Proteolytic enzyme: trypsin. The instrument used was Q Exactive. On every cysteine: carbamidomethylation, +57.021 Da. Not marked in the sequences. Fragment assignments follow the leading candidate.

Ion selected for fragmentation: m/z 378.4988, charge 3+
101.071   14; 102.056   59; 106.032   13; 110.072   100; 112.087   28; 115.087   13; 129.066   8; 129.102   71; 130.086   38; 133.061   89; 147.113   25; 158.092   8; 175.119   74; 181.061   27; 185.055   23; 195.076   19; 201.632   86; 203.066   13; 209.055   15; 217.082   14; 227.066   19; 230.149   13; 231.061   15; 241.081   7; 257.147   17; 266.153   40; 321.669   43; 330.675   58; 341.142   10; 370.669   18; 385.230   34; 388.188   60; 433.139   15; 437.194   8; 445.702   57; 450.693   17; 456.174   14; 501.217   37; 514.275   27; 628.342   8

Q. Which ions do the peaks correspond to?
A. {"175.12": "y1 +R", "201.63": "y3(2+) +AR", "266.15": "y4(2+) +E", "330.68": "y5(2+) +E", "388.19": "y6(2+) +D", "445.70": "y7(2+) +D", "158.09": "y1-17", "385.23": "y3-17", "514.28": "y4-17", "257.15": "y4-18(2+)", "321.67": "y5-18(2+)", "501.22": "y8-17(2+)", "227.07": "b2-17", "203.07": "int(DD-28)", "231.06": "int(DD)", "101.07": "imm Q", "102.06": "imm E", "112.09": "imm R-17"}

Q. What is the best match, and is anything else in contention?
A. DQDDEEARR, 0.99

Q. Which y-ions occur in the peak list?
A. y1, y3, y4, y5, y6 and y7.

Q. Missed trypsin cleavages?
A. Yes; the enzyme missed 1, after R8.

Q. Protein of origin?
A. Sodium/calcium exchanger 1 (Slc8a1, P70414), residues 313 to 321.